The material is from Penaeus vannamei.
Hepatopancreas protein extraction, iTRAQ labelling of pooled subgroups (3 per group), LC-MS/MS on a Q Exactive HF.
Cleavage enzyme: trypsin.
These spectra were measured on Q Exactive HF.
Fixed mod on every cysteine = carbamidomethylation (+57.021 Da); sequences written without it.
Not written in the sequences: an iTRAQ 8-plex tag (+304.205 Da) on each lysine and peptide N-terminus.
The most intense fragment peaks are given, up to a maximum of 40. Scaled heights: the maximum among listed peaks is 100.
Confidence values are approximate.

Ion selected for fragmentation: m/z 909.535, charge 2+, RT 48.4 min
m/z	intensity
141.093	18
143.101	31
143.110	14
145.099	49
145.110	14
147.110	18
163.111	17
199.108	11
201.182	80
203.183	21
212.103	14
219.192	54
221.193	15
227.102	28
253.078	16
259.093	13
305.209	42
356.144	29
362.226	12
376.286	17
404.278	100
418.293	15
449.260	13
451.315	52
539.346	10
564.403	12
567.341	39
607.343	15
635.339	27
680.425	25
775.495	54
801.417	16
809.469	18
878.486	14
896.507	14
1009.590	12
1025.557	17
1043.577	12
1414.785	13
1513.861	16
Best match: VYLESFPNLK
How sure: high, 99%
Formula: C72[13C]14H136N18[15N]2O22 | Calculated monoisotopic mass: 1817.0548 Da | Intensity explained: 46% | Bond coverage: 8 of 9 | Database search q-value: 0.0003 | Source protein: Oplophorus-luciferin 2-monooxygenase non-catalytic subunit (C7M84_008982, A0A3R7PP05) | Location: 57-66 | Protein's organism: Penaeus vannamei | Measured neutral mass: 1817.055 Da | Residues whose order the peaks leave open: P7-N8
Peak assignments: 404.278 b1 | 775.495 y4 | 451.315 y1 | 305.209 cleaved tag | 567.341 b2 | 680.425 b3 | 809.469 b4 | 376.286 a1 | 1025.557 b6-H2O | 896.507 b5 | 212.103 PN internal | 878.486 b5-H2O | 1414.785 y9 | 1043.577 b6 | 1009.590 y6 | 564.403 y2 | 539.346 a2